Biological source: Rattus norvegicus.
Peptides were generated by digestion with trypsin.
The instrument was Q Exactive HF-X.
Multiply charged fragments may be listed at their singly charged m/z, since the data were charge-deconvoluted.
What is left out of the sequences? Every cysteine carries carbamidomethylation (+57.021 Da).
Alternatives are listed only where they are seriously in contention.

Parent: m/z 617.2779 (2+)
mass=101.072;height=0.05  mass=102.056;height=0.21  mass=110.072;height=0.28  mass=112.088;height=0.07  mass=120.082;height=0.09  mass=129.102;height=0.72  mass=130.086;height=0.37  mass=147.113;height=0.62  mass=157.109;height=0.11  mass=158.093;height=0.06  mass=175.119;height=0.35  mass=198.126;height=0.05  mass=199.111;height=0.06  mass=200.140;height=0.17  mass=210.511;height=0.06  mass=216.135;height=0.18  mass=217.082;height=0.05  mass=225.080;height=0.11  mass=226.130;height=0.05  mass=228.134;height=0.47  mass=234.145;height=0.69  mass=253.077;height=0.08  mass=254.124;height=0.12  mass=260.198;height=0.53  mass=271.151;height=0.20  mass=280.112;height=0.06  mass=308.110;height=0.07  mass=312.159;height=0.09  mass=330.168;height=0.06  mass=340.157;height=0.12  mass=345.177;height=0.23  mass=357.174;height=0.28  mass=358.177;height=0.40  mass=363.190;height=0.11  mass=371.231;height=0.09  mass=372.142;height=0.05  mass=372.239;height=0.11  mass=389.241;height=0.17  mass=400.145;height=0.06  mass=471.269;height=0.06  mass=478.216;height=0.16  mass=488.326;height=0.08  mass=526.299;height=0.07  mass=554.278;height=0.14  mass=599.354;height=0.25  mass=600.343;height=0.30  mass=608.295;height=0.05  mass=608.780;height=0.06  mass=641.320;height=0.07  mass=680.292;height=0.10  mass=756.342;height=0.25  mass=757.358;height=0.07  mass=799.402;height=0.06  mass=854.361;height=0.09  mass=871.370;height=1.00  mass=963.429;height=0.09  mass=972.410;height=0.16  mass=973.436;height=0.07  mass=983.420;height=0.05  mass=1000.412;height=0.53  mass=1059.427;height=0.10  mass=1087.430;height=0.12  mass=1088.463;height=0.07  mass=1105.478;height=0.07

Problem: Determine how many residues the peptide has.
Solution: Its length is 10 residues.

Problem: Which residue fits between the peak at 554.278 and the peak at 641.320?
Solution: A residue mass of 87.032, that of serine (S), matches the observed gap of 87.042.

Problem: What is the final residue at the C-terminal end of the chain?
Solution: Lysine, i.e. K.

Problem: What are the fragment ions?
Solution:
- y1+, 147.113
- y2+, 234.145
- y3+, 363.190
- y4+, 478.216
- b2+, 271.151
- b4+, 554.278
- b5+, 641.320
- b6+, 756.342
- b7+, 871.370
- b8+, 1000.412
- y1-H2O+, 129.102
- y1-NH3+, 130.086
- y2-H2O+, 216.135
- y3-H2O+, 345.177
- y9-H2O+, 1059.427
- b2-NH3+, 254.124
- b5-H2O++, 312.159
- a8+, 972.410
- internal ES, 217.082
- immonium E, 102.056
- immonium R-NH3, 112.088

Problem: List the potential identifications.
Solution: RNPWSDDESK (0.99)